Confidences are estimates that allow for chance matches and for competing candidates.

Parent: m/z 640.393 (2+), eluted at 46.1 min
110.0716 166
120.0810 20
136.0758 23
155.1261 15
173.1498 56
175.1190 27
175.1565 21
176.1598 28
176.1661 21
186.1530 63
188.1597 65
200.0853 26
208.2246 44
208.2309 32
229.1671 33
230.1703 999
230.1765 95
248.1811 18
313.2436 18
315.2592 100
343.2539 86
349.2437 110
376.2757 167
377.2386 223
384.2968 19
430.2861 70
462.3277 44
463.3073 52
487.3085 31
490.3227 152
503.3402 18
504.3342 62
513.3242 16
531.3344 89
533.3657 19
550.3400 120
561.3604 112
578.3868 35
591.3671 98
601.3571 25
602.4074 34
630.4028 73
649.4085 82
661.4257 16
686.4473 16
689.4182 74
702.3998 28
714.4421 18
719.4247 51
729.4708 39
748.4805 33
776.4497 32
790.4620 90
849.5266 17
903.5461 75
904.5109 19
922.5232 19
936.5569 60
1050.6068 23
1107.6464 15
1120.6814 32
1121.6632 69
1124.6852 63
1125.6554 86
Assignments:
376.2757 y1
504.3342 y2
591.3671 y3
719.4247 y4
790.4620 y5
903.5461 y6
377.2386 b1
490.3227 b2
561.3604 b3
689.4182 b4
776.4497 b5
904.5109 b6
487.3085 y2-17
702.3998 y4-17
349.2437 a1
462.3277 a2
533.3657 a3
661.4257 a4
120.0810 immonium F
230.1703 intact tag
Putative IDs:
1) (tmt)-FLAQSQK(tmt) - 99%
Mods: a TMT 6/10/11-plex tag on the N-terminus and a TMT 6/10/11-plex tag on K7
Molecular formula: C53[13C]8H100N12[15N]2O15
Calculated mass: 1278.7702 Da
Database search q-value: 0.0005
Measured neutral mass: 1278.771 Da
Residues whose order the peaks leave open: none
Probable second peptide in the scan: (tmt)-ISTVVSSK(tmt), charge 2, m/z 639.91; its peaks: b2 430.2861, y2 463.3073, b3 531.3344, y3 550.3400, b4 630.4028, y4 649.4085, b5 729.4708, y5 748.4805, y6 849.5266, y7 936.5569

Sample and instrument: Species sampled: Homo sapiens. Recorded for this sample: run type: fraction series; material: cells; fraction: 7. Proteins were proteolysed with trypsin. Mass spectrometer: Q Exactive HF. Fragmentation method: HCD.